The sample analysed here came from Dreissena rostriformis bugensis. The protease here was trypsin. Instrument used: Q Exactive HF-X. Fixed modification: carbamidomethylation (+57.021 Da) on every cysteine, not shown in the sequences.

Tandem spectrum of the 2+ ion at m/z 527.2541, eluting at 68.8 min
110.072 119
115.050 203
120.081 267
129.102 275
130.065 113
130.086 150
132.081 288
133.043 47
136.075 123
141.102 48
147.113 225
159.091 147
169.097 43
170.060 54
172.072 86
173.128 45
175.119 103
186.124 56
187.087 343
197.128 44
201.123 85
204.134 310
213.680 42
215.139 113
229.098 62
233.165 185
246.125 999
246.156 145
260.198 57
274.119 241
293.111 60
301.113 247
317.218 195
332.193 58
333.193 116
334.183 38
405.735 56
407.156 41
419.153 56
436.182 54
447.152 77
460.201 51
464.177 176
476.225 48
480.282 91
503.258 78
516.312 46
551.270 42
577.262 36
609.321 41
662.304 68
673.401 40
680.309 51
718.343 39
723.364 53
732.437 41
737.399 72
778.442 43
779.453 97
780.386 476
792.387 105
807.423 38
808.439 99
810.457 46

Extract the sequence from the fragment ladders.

Precursor record: m/z 527.2541 | charge 2+ | neutral mass 1052.494 Da.

From the C-terminus, the y series, with water plus one proton (19.018) as its origin:
y1 147.113: +128.095 = K
y2 204.134: +57.021 = G
y3 317.218: +113.084 = L/I
y4 480.282: +163.064 = Y
y5 609.321: +129.039 = E
y6 723.364: +114.043 = N
y7 780.386: +57.022 = G
Mass difference, last y ion to MH+: 273.11 = a gap that may be C(+57.02) + L/I, or S + W (this step gives no order)

These steps get as far as {273.11}GNEYLGK, leaving the gaps open. L is written for L/I.

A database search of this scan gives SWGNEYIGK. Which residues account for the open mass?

273.11: SW, 273.111 by calculation
Calculated mass 1052.493 Da; observed 1052.494 Da.

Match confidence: 99%
Annotation:
129.102	y_1-H2O
130.086	y_1-NH3
136.075	imm Y
147.113	y_1
159.091	imm W
186.124	y_2-H2O
204.134	y_2
246.125	a_2
274.119	b_2
301.113	GNE internal
317.218	y_3
407.156	NEY internal
464.177	GNEY internal
480.282	y_4
609.321	y_5
723.364	y_6
780.386	y_7